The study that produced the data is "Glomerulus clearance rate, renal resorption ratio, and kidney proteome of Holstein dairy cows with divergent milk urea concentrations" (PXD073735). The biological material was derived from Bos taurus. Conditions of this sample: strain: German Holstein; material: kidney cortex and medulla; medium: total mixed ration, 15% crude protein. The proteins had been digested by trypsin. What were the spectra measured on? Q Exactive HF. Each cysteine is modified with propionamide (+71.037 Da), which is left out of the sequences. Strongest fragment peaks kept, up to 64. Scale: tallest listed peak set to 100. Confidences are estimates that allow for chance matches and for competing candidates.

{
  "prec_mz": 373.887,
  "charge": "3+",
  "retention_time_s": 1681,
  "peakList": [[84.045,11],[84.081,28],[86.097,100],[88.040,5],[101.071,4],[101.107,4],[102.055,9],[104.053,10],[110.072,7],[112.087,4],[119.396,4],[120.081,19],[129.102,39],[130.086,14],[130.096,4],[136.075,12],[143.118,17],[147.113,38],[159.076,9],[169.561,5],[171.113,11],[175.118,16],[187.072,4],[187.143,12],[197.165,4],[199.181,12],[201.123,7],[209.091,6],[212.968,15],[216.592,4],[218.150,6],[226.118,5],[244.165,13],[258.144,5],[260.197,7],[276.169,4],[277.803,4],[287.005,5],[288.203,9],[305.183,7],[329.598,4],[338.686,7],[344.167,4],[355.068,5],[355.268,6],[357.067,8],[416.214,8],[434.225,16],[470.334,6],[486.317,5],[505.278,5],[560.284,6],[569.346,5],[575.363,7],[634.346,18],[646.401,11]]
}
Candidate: KLLMTVESAK (firm, 99%)
Molecular formula: C49H90N12O15S
Monoisotopic mass: 1118.6369 Da
Bond coverage: 6 of 9
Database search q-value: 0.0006
Source protein: protein-histidine N-methyltransferase (SETD3, F6R2J7)
Species: Bos taurus
Precursor neutral mass: 1118.639 Da
Residues whose order the peaks leave open: K1-L3, T5-V6
Fragment assignments:
imm(E-H2O): 84.045
imm(K-NH3): 84.081
imm(L/I): 86.097
a1+: 101.107
imm(E): 102.055
imm(M): 104.053
y1-H2O+: 129.102
y1-NH3+: 130.086
y1+: 147.113
SA internal: 159.076
y2-NH3+: 201.123
y2+: 218.150
y5-H2O++: 258.144
y3+: 305.183
b3+: 355.268
y4-H2O+: 416.214
y4+: 434.225
b4+: 486.317
b5-H2O+: 569.346
y6+: 634.346